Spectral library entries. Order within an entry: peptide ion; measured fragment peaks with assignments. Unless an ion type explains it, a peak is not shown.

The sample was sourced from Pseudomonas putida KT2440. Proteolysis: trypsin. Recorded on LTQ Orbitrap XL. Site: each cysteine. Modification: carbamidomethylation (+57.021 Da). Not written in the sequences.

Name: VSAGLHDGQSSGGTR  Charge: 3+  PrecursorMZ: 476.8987
• 110.071;32 <imm(H)>
• 159.113;47 <a2>
• 175.118;11 <y1>
• 187.108;29 <b2>
• 390.211;11 <y4>
• 501.224;61 <y10 2+>
• 564.275;18 <y6>
• 586.280;11 <y12 2+>
• 621.795;64 <y13 2+>
• 656.307;5 <y14-H2O 2+>
• 665.307;100 <y14 2+>
• 749.349;32 <y8>
• 864.376;53 <y9>
• 1001.442;5 <y10>
Conf.: firm